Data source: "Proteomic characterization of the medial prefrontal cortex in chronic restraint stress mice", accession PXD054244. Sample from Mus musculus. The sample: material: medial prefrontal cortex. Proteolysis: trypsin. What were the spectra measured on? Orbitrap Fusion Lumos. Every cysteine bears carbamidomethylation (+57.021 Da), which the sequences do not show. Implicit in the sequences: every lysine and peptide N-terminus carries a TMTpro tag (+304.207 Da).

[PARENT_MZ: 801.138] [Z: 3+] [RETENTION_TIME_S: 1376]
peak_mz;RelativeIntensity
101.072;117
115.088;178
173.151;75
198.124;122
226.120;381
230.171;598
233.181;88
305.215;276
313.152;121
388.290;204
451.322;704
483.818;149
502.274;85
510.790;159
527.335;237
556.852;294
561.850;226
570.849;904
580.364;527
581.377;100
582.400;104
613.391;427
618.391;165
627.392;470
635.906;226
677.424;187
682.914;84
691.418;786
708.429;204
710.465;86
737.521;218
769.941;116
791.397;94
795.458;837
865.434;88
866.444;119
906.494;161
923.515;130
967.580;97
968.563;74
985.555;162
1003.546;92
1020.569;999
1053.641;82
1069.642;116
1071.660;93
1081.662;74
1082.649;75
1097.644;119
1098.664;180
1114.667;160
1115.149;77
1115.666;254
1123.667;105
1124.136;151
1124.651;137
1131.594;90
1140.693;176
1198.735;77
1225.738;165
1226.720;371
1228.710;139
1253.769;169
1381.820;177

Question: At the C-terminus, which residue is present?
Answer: K = lysine.

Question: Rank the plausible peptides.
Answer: {"KQTSSLQPQSQEK": "99%"}

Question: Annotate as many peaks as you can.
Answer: y1 at 451.322, y2 at 580.364, y3 at 708.429, y4 at 795.458, y5 at 923.515, y6 at 1020.569, y6 2+ at 510.790, b1 at 737.521, b3 2+ at 483.818, b4 2+ at 527.335, b5 at 1140.693, b5 2+ at 570.849, b6 at 1253.769, b6 2+ at 627.392, b7 2+ at 691.418, y5-NH3 at 906.494, y6-NH3 at 1003.546, y6-NH3 2+ at 502.274, y7-NH3 at 1131.594, b5-NH3 at 1123.667, b5-H2O 2+ at 561.850, b6-H2O 2+ at 618.391, b7-NH3 2+ at 682.914, internal QP-CO at 198.124, internal QP at 226.120, internal PQS at 313.152, immonium Q at 101.072, cleaved tag at 305.215